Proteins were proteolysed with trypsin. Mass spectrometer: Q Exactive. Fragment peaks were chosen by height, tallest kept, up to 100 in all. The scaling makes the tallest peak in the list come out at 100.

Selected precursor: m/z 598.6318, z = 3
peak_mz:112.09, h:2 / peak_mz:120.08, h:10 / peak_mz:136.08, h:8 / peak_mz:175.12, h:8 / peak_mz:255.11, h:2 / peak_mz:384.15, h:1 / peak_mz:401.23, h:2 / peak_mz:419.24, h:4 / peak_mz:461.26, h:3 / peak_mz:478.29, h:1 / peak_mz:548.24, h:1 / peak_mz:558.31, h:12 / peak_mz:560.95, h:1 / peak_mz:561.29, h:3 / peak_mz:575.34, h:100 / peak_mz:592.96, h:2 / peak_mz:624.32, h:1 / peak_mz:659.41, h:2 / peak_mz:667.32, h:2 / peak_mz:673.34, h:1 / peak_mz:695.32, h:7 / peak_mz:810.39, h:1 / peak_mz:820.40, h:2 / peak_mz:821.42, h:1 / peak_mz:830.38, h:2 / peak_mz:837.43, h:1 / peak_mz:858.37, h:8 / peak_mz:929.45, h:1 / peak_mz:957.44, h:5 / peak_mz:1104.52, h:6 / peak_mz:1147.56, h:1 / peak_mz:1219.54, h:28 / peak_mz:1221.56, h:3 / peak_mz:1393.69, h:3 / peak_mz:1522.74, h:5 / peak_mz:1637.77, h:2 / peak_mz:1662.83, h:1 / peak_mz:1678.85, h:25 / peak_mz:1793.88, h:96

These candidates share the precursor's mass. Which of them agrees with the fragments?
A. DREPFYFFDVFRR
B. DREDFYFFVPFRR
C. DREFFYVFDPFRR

C, which is DREFFYVFDPFRR. Matching the b and y ions to the spectrum gives 6 for A, 8 for B and 14 for C.

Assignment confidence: almost certain
Interpreted peaks:
175.12	y1 +R
478.29	y3 +FR
575.34	y4 +P
837.43	y6 +FD
1393.69	y10
1522.74	y11 +E
1678.85	y12 +R
548.24	b4
695.32	b5 +F
858.37	b6 +Y
957.44	b7 +V
1104.52	b8 +F
1219.54	b9 +D
810.39	b12++ +PFR
461.26	y3-NH3
558.31	y4-NH3
673.34	y5-NH3
820.40	y6-NH3
255.11	b2-NH3
384.15	b3-NH3
667.32	a5
830.38	a6
929.45	a7
592.96	p-NH3+++
1793.88	p
401.23	PFR internal
112.09	imm. R-NH3
120.08	imm. F
136.08	imm. Y